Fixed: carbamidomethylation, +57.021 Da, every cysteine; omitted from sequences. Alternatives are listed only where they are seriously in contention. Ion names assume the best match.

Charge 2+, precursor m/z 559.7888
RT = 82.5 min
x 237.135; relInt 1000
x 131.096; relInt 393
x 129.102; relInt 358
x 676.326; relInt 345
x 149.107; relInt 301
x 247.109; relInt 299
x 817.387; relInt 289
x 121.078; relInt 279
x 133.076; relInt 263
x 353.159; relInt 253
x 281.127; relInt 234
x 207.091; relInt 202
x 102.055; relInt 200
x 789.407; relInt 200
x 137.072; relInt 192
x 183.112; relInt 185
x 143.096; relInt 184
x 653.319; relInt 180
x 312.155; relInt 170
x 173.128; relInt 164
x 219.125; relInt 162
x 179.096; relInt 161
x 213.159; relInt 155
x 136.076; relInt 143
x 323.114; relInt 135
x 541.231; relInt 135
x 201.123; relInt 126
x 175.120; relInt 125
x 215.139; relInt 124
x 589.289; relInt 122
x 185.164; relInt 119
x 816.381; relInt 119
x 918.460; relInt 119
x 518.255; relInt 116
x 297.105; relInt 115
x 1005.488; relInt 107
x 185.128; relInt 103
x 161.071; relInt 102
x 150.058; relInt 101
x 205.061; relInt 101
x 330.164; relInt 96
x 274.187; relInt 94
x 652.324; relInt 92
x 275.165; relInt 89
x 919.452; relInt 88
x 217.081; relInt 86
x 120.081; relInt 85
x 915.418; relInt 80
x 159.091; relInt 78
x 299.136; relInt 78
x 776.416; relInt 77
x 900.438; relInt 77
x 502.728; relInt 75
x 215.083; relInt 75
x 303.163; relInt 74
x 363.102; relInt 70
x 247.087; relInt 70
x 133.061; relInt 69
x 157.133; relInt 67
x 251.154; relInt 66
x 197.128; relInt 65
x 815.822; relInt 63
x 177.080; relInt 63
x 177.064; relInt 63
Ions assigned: 102.06 [imm(E)]; 173.13 [a2]; 175.12 [y1]; 183.11 [b2-H2O]; 201.12 [b2]; 274.19 [y2]; 312.16 [b3-H2O]; 330.16 [b3]; 518.26 [y4]; 589.29 [y5]; 676.33 [y6]; 789.41 [y7]; 900.44 [y8-H2O]; 918.46 [y8]; 1005.49 [y9]
Best match: LSELSADEVR
Reliability: near certain
Modified residues: none
Error: +1.4 ppm
Explained intensity: 22%
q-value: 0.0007
Source protein: histidinol dehydrogenase (LOC112277420, A0A7I4FI33)
Protein positions: 89-98
Organism: Physcomitrium patens
Residues the ladder does not order: D7-E8

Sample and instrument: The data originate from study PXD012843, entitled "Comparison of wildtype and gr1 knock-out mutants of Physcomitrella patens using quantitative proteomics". Sample source (organism): Physcomitrium patens. The digest was prepared with trypsin. MS2 spectra: HCD, acquired on Q Exactive.